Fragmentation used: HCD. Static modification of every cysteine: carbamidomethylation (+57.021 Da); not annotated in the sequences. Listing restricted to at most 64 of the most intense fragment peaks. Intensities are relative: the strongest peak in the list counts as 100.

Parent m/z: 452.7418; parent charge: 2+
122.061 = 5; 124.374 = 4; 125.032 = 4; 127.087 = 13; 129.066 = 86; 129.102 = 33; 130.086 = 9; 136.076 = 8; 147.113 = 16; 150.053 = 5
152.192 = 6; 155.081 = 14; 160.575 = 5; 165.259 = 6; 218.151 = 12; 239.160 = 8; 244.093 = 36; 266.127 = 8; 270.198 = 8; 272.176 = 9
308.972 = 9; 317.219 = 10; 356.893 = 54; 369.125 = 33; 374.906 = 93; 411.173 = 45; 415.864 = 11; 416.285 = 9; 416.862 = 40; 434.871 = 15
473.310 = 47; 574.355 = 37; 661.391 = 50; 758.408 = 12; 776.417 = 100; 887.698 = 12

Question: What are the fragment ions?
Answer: 147.11 (y1 +K), 218.15 (y2 +A), 317.22 (y3 +V), 416.29 (y4 +V), 473.31 (y5 +G), 574.36 (y6 +T), 661.39 (y7 +S), 776.42 (y8 +D), 129.07 (b2 +GA), 244.09 (b3 +D), 129.10 (y1-H2O), 130.09 (y1-NH3), 758.41 (y8-H2O)

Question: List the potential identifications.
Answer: GADSTGVVAK 99%

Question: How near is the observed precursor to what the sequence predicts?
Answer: Against the calculated m/z of 452.7404, the error is +3.2 ppm.